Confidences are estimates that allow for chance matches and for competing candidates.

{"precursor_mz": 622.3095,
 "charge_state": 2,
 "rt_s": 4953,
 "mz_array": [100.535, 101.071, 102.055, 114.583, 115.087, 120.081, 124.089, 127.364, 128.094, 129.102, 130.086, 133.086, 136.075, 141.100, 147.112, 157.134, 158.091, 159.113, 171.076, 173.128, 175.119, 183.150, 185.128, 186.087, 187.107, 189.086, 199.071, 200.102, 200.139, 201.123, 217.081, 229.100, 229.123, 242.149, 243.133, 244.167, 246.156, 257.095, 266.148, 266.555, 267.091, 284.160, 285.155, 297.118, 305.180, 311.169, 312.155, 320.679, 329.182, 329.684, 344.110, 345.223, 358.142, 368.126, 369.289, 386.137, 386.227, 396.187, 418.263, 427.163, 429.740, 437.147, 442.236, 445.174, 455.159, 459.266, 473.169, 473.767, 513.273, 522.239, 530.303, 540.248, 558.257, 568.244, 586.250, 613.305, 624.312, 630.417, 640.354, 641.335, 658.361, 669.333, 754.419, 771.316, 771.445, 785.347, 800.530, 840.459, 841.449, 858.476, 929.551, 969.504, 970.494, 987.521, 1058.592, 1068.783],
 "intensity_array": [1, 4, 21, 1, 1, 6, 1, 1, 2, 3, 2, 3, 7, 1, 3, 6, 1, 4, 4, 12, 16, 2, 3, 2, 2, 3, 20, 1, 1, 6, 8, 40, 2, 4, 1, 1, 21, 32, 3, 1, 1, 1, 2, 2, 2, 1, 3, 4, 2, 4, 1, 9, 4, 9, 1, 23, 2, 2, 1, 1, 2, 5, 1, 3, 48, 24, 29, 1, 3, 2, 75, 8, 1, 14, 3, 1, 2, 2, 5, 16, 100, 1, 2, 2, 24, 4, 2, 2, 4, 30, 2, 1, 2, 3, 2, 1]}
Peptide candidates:
* C[+39.9949]LESLQANVAR - 0.75
Interpreted peaks:
imm Q 101.071
imm E 102.055
y1-NH3 158.091
int(SL-CO) 173.128
y1 175.119
int(AN) 186.087
int(ES-CO) 189.086
int(ES-H2O) 199.071
int(QA) 200.102
int(SL) 201.123
int(ES) 217.081
a2 229.100
int(LQ) 242.149
int(LE) 243.133
y2 246.156
b2 257.095
int(ANV) 285.155
int(SLQ-H2O) 311.169
int(SLQ) 329.182
y6++ 329.684
y3 345.223
a3 358.142
b3-H2O 368.126
b3 386.137
y7++ 386.227
y8++ 429.740
y4-NH3 442.236
a4 445.174
b4-H2O 455.159
y4 459.266
b4 473.169
y5-NH3 513.273
y5 530.303
a5 558.257
b5-H2O 568.244
b5 586.250
p-H2O++ 613.305
y6-NH3 641.335
y6 658.361
y7-NH3 754.419
y7 771.445
b7 785.347
y8-H2O 840.459
y8-NH3 841.449
y8 858.476
y9-H2O 969.504
y9-NH3 970.494
y9 987.521

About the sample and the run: The sample analysed here came from Marchantia polymorpha. Recorded for this sample: run type: fraction series; material: thallus with rhizoids; pooled conditions: Tak-1, Tak-2, Mpfer-1, Mpmri-1; extract: strong cation exchange fractionation; fraction: SCX fraction 6. Proteolysis was carried out with trypsin. Acquisition: HCD on Q Exactive Plus.